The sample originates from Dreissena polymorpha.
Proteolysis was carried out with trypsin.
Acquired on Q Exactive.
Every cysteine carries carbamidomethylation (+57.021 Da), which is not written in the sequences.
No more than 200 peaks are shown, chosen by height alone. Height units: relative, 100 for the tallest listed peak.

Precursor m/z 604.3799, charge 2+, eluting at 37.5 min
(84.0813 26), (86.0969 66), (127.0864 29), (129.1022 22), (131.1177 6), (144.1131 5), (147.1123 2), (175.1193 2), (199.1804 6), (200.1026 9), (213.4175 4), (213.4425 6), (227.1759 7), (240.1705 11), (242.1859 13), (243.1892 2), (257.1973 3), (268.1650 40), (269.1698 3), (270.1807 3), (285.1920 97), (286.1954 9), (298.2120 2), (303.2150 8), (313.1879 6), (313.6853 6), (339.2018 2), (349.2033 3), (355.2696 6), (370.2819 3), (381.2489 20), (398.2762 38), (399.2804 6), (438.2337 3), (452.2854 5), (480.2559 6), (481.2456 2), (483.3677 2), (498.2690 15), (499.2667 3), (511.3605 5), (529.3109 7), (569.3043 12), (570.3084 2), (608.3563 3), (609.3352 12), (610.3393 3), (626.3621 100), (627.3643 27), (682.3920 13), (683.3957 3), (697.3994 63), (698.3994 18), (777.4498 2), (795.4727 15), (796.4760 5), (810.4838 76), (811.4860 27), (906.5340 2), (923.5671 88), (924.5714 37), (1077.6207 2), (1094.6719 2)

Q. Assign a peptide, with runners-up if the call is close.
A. IK[Carbamyl]IIAPPERK
How sure: high
Runners-up: none

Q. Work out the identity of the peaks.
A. 84.08 Imm-K-NH3; 86.10 Imm-L/I; 129.10 y1-H2O; 147.11 y1; 199.18 int II-CO; 227.18 int II; 257.20 a2; 268.17 b2-NH3; 269.17 b2-NH3 M+1; 285.19 b2; 286.20 b2 M+1; 298.21 int IIA; 303.22 y2; 313.69 y5^2; 349.20 y6^2; 370.28 a3; 381.25 b3-NH3; 398.28 b3; 399.28 b3 M+1; 480.26 int PPER; 483.37 a4; 511.36 b4; 529.31 y4; 608.36 y5-H2O; 609.34 y5-NH3; 610.34 y5-NH3 M+1; 626.36 y5; 627.36 y5 M+1; 697.40 y6; 698.40 y6 M+1; 810.48 y7; 811.49 y7 M+1; 906.53 y8-NH3; 923.57 y8; 924.57 y8 M+1; 1094.67 y9

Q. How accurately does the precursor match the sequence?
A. theoretical_mz=604.3797; error=+0.3 ppm.

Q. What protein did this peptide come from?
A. Actin (DPMN_146333, A0A9D4F5N1), residues 415 to 424 (shared; other genes: 6).

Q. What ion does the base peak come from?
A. m/z: 626.3621 | Ion: y5 | Description: the last 5 residues (PPERK), charge 1+

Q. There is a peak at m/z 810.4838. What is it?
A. Peak m/z 810.4838 -> y7: the last 7 residues (IAPPERK), charge 1+.